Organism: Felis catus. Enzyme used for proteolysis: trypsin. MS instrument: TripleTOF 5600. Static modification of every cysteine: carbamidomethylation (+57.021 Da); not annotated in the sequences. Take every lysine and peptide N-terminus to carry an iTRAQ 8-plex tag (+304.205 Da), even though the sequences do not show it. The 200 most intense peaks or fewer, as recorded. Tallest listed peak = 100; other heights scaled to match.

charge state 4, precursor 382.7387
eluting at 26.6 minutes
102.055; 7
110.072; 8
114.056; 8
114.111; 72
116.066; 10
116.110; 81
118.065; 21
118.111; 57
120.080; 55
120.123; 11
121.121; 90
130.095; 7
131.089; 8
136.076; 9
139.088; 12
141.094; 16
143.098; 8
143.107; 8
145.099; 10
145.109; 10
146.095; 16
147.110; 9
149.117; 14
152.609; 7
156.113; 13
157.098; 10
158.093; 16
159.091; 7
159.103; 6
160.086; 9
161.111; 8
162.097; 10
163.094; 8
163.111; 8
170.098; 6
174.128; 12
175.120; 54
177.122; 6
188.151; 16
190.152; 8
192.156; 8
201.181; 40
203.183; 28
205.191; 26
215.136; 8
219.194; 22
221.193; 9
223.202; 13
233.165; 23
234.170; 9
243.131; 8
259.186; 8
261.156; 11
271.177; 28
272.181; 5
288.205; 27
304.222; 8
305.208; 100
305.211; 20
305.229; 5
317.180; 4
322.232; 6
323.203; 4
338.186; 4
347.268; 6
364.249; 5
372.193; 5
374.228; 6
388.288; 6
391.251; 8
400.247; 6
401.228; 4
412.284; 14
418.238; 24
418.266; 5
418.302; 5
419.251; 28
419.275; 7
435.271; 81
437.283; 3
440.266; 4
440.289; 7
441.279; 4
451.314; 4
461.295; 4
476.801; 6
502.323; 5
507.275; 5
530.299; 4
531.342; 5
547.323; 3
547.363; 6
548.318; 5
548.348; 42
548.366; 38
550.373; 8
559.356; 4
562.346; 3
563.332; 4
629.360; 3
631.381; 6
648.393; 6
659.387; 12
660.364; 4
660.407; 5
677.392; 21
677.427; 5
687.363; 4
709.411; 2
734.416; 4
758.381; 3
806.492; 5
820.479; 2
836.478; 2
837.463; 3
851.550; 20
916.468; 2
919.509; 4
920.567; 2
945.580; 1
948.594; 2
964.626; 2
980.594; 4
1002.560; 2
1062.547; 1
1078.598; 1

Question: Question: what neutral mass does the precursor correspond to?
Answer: The calculation (m/z − 1.00728) × 4 returns 1526.926 Da.

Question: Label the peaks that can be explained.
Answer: y1 (175.120), y2 (288.205), y3 (435.271), y4 (548.348), y5 (677.392), b1 (419.251), b2 (851.550), b3 (980.594), b6++ (677.427), y1-NH3 (158.093), y2-NH3 (271.177), y3-NH3 (418.238), y5-H2O (659.387), y5-NH3 (660.364), a1 (391.251), immonium E (102.055), cleaved tag (305.211), reporter (114.111), reporter (116.110), reporter (118.111), reporter (121.121), y2-NH3 isotope (272.181)

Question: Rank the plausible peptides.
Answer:
  NKEIFLR [0.99]